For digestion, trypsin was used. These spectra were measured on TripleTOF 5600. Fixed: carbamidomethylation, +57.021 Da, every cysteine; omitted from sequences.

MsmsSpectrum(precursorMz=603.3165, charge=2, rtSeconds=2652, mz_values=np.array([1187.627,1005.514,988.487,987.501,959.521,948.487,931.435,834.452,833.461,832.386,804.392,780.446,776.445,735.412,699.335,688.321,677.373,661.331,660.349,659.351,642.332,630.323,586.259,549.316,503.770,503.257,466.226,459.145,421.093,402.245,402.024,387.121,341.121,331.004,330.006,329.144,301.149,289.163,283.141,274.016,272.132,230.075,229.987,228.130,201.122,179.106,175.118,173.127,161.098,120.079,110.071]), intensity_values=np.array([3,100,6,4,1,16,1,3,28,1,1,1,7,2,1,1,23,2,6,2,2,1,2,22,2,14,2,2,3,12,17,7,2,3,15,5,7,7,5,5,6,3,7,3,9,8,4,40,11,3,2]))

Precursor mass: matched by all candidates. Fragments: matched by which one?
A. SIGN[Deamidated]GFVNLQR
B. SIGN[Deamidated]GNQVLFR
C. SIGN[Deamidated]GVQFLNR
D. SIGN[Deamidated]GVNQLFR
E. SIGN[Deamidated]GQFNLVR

The answer is SIGN[Deamidated]GVQFLNR, option C. The number of matched b and y ions is 7 for A, 7 for B, 12 for C, 8 for D and 7 for E.

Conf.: 99%
Peak identities: 120.08 = F immonium, 173.13 = a2, 175.12 = y1, 201.12 = b2, 230.08 = int(GN[Deamidated]G), 272.13 = y2-NH3, 289.16 = y2, 329.14 = int(GN[Deamidated]GV), 402.25 = y3, 503.26 = y9(2+), 549.32 = y4, 660.35 = y5-NH3, 677.37 = y5, 776.45 = y6, 804.39 = b8, 833.46 = y7, 948.49 = y8, 988.49 = y9-NH3, 1005.51 = y9